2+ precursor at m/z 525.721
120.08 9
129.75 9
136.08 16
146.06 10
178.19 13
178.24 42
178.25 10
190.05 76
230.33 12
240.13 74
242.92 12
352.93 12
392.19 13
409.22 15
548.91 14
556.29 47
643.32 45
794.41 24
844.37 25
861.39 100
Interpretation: [+42.0106]-M[+15.9949]C[+57.0215]GSSHSVK
Reliability: 60%
Measured neutral mass: 1049.427 Da
Annotated peaks:
b1 190.05
y8-17 844.37
y8 861.39

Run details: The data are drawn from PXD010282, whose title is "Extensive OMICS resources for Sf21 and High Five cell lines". Species in the dataset: Spodoptera frugiperda and Trichoplusia ni. Recorded for this sample: strain: High Five; material: cells; extract: tryptic peptides, high pH reversed-phase prefractionated; method: MaxQuant Andromeda peak list, HCD FTMS. Proteins were cut into peptides with trypsin. Peaks come from MaxQuant's processed lists, in which most multiply charged fragments are given as 1+.